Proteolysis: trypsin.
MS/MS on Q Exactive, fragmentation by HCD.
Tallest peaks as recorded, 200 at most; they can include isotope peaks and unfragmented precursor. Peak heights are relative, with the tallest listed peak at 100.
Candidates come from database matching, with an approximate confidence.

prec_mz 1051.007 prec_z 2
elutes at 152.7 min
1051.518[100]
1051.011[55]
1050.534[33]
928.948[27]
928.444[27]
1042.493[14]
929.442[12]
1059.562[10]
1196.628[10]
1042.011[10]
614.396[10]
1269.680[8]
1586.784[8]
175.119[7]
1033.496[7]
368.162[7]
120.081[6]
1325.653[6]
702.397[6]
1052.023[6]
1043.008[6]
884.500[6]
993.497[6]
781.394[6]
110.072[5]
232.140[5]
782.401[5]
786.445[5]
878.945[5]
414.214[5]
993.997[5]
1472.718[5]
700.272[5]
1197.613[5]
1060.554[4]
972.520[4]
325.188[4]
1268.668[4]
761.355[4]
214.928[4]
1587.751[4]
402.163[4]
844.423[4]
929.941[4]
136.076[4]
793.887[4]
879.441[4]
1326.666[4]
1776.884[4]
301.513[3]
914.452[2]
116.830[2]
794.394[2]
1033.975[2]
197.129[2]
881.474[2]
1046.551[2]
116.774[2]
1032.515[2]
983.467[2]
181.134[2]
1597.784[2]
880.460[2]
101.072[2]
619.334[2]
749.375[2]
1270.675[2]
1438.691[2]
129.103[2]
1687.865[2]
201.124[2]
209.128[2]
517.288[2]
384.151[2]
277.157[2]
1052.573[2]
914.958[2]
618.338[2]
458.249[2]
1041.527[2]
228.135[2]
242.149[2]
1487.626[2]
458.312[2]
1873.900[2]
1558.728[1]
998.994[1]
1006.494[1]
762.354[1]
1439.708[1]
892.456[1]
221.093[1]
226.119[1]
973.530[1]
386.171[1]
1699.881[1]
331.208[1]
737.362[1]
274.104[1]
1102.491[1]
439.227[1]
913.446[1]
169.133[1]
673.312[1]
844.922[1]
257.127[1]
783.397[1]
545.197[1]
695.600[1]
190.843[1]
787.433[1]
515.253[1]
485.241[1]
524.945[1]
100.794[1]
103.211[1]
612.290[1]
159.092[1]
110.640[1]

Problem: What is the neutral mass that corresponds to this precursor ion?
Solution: 2099.999 Da, calculated as (m/z − 1.00728) × 2.

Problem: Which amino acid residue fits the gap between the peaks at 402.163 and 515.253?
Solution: Difference 113.090, in line with leucine or isoleucine (L/I) (residue mass 113.084).

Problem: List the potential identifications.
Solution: DGTAGINFEHSWGDGVAVLR
Match probability: 99%
Runners-up: none

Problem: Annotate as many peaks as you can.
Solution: 175.119 (y1), 458.312 (y4), 614.396 (y6), 786.445 (y8), 972.520 (y9), 1059.562 (y10), 1196.628 (y11), 1325.653 (y12), 1472.718 (y13), 1586.784 (y14), 793.887 (y14 2+), 1699.881 (y15), 878.945 (y16 2+), 914.452 (y17 2+), 993.497 (y19 2+), 274.104 (b3), 402.163 (b5), 515.253 (b6), 1487.626 (b14), 1041.527 (y10-H2O), 384.151 (b5-H2O), 1042.011 (prec-H2O 2+), 1042.493 (prec-NH3 2+), 1051.011 (prec 2+), 228.135 (internal GVA), 242.149 (internal AGI), 110.072 (imm(H)), 120.081 (imm(F)), 159.092 (imm(W)), 794.394 (y14 2+ isotope), 879.441 (y16 2+ isotope), 914.958 (y17 2+ isotope), 973.530 (y9 isotope), 993.997 (y19 2+ isotope), 1051.518 (prec 2+ isotope), 1052.023 (prec 2+ 2nd isotope), 1326.666 (y12 isotope)

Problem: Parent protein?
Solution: Carnitine O-palmitoyltransferase 2, mitochondrial (CPT2, A0A8V0ZWG4, Gallus gallus), residues 357 to 376.

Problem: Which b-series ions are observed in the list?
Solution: b3, b5, b6 and b14.

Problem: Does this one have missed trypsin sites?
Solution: Missed cleavages: none.

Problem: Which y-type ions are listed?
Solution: y1, y4, y6, y8, y9, y10, y11, y12, y13, y14, y15, y16, y17 and y19.